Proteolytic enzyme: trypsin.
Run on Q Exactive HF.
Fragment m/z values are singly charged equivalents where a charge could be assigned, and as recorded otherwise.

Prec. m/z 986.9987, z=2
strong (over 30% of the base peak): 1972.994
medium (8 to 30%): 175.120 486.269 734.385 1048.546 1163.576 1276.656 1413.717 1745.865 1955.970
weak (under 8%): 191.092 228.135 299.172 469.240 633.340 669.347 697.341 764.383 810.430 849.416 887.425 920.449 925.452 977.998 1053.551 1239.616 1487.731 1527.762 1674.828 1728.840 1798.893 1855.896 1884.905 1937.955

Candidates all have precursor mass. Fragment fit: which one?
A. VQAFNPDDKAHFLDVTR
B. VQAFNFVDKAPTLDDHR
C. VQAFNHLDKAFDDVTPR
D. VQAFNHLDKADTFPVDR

Choose D, VQAFNHLDKADTFPVDR. b and y ions matched in the spectrum: 10 for A, 9 for B, 18 for C and 23 for D.

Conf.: 99%
Peak identities:
  1972.99 precursor
  734.39 y6
  175.12 y1
  1163.58 y10
  1745.87 y15
  1276.66 y11
  1048.55 y9
  1413.72 y12
  486.27 y4
  920.45 y8
  697.34 b6
  299.17 b3
  1527.76 y13
  925.45 b8
  228.14 b2
  1674.83 y14
  810.43 b7
  849.42 y7
  1239.62 b11
  1487.73 b13
  669.35 a6
  978.00 precursor-H2O++
  633.34 y5
  1053.55 b9
  1798.89 b16
  469.24 y4-NH3
  1728.84 y15-NH3
  764.38 y13++